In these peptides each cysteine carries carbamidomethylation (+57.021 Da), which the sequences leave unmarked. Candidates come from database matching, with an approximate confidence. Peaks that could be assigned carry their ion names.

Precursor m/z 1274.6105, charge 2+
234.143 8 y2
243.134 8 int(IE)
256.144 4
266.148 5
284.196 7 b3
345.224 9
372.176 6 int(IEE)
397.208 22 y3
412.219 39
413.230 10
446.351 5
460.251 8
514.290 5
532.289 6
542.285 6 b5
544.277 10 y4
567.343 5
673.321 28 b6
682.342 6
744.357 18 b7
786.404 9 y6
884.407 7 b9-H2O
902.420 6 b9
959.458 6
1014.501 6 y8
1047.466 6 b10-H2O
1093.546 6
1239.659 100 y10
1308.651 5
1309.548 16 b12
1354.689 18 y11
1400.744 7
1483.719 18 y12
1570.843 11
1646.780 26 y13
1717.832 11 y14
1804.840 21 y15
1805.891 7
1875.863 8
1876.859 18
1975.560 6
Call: GLIEEMASAYEDPKEVIEFYSK 99%
Precursor mass error: -1.0 ppm
Share of listed intensity explained: 67%
Protein's organism: Escherichia coli
Measured neutral mass: 2547.206 Da
Order taken from the database: G1-I3, P13-K14, E15-V16, I17-E18, S21-K22

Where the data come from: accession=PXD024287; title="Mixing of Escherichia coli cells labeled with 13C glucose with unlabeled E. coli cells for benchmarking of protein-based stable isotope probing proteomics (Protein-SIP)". Source species: Escherichia coli. Sample conditions: strain: K-12; material: cell pellet; medium: M9 minimal medium with glucose. Enzyme: trypsin. Spectra from Q Exactive Plus, fragmentation method HCD.